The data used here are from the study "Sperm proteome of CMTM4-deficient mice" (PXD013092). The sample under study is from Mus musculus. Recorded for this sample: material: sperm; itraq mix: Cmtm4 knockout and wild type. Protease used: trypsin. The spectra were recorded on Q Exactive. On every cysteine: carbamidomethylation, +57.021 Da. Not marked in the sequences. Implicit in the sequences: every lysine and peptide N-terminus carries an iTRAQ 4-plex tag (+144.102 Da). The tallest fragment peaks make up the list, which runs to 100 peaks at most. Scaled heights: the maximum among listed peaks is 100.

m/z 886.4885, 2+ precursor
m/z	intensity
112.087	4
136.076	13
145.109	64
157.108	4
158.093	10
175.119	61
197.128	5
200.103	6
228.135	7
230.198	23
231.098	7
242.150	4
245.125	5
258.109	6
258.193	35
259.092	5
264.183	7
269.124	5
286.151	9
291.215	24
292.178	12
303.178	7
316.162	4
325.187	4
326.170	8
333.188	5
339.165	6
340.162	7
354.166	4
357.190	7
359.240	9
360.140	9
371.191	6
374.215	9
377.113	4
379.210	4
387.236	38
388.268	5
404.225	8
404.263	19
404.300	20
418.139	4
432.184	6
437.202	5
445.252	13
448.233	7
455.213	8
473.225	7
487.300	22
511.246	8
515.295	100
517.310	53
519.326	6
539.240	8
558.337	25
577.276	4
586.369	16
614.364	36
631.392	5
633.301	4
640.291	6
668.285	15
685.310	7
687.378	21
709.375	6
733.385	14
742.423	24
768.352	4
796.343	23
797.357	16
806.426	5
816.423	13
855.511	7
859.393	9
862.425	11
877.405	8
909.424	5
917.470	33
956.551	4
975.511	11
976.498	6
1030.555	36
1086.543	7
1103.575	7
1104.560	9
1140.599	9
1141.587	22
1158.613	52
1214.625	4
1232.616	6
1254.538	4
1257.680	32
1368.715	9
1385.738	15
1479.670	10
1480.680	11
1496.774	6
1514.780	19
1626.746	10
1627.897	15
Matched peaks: 175.119 [y1 +R], 303.178 [y2 +Q], 374.215 [y3 +A], 445.252 [y4 +A], 558.337 [y5 +L], 687.378 [y6 +E], 816.423 [y7 +E], 917.470 [y8 +T], 1030.555 [y9 +L], 1158.613 [y10 +Q], 1257.680 [y11 +V], 1385.738 [y12 +Q], 1514.780 [y13 +E], 258.193 [b1 +L], 387.236 [b2 +E], 515.295 [b3 +Q], 614.364 [b4 +V], 742.423 [b5 +Q], 855.511 [b6 +L], 956.551 [b7 +T], 157.108 [y1-H2O], 158.093 [y1-NH3], 286.151 [y2-NH3], 357.190 [y3-NH3], 1140.599 [y10-H2O], 1141.587 [y10-NH3], 1368.715 [y12-NH3], 1496.774 [y13-H2O], 230.198 [a1], 359.240 [a2], 487.300 [a3], 586.369 [a4], 200.103 [internal AQ], 228.135 [internal QV], 231.098 [internal TE], 242.150 [internal QL], 258.109 [internal EQ], 259.092 [internal EE], 360.140 [internal TEE], 473.225 [internal LTEE], 112.087 [imm(R-NH3)], 145.109 [tag ion]
Matches:
1) LEQVQLTEELAAQR, near certain
PTMs: only the fixed ones
Elemental formula: C73[13C]3H130N21[15N]O26
Theoretical neutral mass: 1770.9598 Da
From protein: Coiled-coil domain-containing protein 81 (Ccdc81, Q9D5W4)
Protein positions: 458-471
Observed mass: 1770.962 Da